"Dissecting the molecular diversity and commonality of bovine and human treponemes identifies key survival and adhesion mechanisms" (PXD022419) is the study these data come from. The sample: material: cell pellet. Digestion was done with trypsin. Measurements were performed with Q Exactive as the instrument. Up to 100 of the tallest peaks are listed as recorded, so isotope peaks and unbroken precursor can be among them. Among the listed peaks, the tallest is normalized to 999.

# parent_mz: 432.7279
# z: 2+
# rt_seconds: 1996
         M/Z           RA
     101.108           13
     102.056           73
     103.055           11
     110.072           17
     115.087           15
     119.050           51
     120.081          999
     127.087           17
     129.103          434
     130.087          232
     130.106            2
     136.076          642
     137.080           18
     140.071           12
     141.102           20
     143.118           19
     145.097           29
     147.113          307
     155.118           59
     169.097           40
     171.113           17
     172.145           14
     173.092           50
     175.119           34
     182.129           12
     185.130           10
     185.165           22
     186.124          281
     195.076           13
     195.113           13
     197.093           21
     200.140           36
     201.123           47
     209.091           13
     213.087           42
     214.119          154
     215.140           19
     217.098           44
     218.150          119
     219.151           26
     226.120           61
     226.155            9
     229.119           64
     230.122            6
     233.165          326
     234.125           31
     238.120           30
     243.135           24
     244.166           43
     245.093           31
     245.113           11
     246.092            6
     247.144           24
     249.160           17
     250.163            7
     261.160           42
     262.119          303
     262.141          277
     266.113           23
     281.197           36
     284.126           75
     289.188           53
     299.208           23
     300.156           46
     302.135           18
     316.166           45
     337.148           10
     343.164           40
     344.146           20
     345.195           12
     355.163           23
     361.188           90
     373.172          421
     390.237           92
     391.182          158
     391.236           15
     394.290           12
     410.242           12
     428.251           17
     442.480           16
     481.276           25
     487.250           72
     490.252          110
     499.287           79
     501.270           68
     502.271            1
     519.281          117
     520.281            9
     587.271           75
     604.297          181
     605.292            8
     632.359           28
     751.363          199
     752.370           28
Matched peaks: {"101.108": "Imm-K", "102.056": "Imm-E", "120.081": "Imm-F", "129.103": "y1-H2O+", "130.087": "y1-NH3+", "130.106": "y1-H2O+ isotope", "147.113": "y1+", "186.124": "internal NV-CO", "201.123": "internal VE-CO", "214.119": "internal NV", "229.119": "internal VE", "230.122": "internal VE isotope", "233.165": "a2+", "234.125": "internal FN-CO", "245.113": "y2-NH3+", "261.160": "b2+", "262.119": "internal FN", "262.141": "y2+", "343.164": "internal NVE", "344.146": "internal VED", "361.188": "internal FNV", "373.172": "y3-H2O+", "391.182": "y3+", "490.252": "y4+", "587.271": "y5-NH3+", "604.297": "y5+", "751.363": "y6+", "752.370": "y6+ isotope"}
Leading candidate: IFNVEDK, probability 0.99
Mass error: +2.7 ppm | Bonds covered: 6 of 6
Probable co-eluting peptide: KAVEAYIETAAK (3+), giving b2+ 200.140, y2+ 218.150, y3+ 289.188, b3+ 299.208, y4+ 390.237, b4+ 428.251, b5+ 499.287, y5+ 519.281, y6+ 632.359